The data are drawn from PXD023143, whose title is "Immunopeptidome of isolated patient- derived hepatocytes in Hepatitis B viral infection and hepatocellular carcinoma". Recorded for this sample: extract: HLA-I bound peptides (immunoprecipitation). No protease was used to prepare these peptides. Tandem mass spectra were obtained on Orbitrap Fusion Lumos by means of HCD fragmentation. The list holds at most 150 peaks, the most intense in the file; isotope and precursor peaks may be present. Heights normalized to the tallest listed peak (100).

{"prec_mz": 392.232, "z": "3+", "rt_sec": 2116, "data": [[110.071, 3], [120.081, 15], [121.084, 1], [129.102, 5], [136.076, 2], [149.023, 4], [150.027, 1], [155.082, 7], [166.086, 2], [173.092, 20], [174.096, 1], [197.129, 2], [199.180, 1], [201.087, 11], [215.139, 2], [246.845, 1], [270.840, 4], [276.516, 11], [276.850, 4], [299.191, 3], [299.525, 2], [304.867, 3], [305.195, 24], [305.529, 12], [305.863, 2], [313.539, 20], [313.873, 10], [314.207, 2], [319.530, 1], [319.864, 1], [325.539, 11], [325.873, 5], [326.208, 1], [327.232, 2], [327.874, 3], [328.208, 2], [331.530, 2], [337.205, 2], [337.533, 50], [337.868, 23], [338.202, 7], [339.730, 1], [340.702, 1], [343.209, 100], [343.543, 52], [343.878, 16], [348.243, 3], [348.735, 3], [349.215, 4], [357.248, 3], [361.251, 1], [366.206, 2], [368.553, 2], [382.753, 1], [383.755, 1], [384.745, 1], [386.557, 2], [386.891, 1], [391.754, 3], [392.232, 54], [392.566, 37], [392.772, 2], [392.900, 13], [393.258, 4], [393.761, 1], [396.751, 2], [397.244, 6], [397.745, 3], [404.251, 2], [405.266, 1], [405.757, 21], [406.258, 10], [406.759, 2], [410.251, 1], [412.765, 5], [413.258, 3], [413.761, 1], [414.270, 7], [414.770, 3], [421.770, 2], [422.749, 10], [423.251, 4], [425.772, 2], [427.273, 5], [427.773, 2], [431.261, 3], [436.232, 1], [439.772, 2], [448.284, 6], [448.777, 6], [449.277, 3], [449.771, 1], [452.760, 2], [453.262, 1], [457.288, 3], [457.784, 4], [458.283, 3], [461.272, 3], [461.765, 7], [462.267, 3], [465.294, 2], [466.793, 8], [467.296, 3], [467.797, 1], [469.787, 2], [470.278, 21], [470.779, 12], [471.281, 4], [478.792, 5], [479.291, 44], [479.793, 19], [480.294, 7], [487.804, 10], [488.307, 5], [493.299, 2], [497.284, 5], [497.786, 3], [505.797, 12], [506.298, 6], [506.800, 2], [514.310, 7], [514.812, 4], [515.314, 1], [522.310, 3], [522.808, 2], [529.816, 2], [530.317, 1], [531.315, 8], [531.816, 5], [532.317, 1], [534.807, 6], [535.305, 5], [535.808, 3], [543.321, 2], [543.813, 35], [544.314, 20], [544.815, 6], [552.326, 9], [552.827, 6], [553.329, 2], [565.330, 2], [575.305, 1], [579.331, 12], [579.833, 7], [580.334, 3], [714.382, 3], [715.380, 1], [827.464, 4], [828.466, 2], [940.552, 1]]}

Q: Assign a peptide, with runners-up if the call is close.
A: AELLRRRNF (confident, 99%)

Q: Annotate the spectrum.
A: 120.081 Imm-F, 121.084 Imm-F isotope, 166.086 y1, 173.092 a2, 174.096 a2 isotope, 201.087 b2, 325.539 y7³⁺, 325.873 y7³⁺ isotope, 326.208 y7³⁺ 2nd isotope, 366.206 y5-NH3²⁺, 368.553 y8³⁺, 386.557 precursor-NH3³⁺, 386.891 precursor-NH3³⁺ isotope, 392.232 precursor³⁺, 392.566 precursor³⁺ isotope, 392.900 precursor³⁺ 2nd isotope, 422.749 y6-NH3²⁺, 423.251 y6-NH3²⁺ isotope, 431.261 y6²⁺, 436.232 y3, 439.772 b7-NH3²⁺, 448.284 b7²⁺, 479.291 y7-NH3²⁺, 479.793 y7-NH3²⁺ isotope, 480.294 y7-NH3²⁺ 2nd isotope, 487.804 y7²⁺, 488.307 y7²⁺ isotope, 543.321 y8-H2O²⁺, 543.813 y8-NH3²⁺, 544.314 y8-NH3²⁺ isotope, 544.815 y8-NH3²⁺ 2nd isotope, 552.326 y8²⁺, 552.827 y8²⁺ isotope, 553.329 y8²⁺ 2nd isotope, 575.305 y4-NH3